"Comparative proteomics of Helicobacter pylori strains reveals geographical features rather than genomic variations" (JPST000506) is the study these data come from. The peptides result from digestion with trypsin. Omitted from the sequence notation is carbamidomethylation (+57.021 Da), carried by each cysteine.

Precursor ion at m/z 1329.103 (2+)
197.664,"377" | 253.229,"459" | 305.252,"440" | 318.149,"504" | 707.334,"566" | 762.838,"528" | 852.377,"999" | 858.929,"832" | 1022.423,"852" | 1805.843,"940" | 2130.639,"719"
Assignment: M[Oxidation]GLCFQVLDDIIDVTQDEEESGK (60%)
Measured neutral mass: 2656.191 Da
Fragment annotation:
197.664,"377" unassigned | 253.229,"459" unassigned | 305.252,"440" unassigned | 318.149,"504" b3 | 707.334,"566" unassigned | 762.838,"528" unassigned | 852.377,"999" b7 | 858.929,"832" unassigned | 1022.423,"852" y9 | 1805.843,"940" y16 | 2130.639,"719" unassigned